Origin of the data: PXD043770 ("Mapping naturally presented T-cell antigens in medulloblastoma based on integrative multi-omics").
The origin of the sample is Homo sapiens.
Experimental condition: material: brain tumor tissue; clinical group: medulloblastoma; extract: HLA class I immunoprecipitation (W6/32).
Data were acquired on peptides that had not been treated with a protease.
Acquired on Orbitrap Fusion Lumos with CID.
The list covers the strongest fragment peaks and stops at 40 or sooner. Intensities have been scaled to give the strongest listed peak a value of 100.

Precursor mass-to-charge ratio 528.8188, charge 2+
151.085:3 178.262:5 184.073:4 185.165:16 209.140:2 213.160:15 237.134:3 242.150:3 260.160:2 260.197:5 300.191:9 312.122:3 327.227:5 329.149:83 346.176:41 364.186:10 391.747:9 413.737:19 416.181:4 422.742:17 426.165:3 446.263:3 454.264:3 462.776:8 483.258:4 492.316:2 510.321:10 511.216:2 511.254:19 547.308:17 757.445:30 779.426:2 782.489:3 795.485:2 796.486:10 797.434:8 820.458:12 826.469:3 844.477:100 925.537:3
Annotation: {"y(2) +KI": 260.197, "y(4) +GE": 446.263, "y(5) +T": 547.308, "y(7) +PI": 757.445, "y(8) +S": 844.477, "y(8)^2": 422.742, "b(2) +LV": 213.160, "b(3) +S": 300.191, "b(8)": 797.434, "b(9) +K": 925.537, "y(8)-18": 826.469, "y(8)-18^2": 413.737, "b(5)-18": 492.316, "b(8)-18": 779.426, "b(9)-18^2": 454.264, "a(2)": 185.165}
Peptide call: LVSPITGEKI
Conf.: 99%
Elemental formula: C48H85N11O15 | Explained intensity: 50% | Cleavages seen: 6 of 9 | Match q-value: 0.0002 | Protein: Splicing factor 3A subunit 1 (SF3A1, Q15459) | Protein positions: 411-420 | Precursor neutral mass: 1055.623 Da | Order not shown by the fragments: L1-V2, P4-I5, G7-E8